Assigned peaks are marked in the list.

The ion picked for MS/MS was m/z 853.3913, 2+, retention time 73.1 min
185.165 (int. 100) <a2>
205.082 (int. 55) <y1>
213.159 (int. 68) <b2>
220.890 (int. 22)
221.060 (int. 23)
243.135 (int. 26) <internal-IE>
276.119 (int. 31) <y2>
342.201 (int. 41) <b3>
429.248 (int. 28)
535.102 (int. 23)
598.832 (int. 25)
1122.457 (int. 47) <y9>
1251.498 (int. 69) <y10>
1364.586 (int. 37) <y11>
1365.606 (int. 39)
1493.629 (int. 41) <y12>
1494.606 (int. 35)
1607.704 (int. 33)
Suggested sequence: VIELEEEERTSDAE[Carbamidomethyl]
Probability: 40%
Observed mass: 1704.768 Da

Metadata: Material from Aquifex aeolicus was analysed. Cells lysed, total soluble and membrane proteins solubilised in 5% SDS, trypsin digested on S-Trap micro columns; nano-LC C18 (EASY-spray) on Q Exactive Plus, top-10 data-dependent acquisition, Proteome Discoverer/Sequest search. Sample details: strain: VF5; material: cells; medium: SME mineral medium with H2/CO2 and thiosulfate; time: late exponential phase; extract: soluble fraction. Protease: trypsin. MS2 fragmentation method: HCD.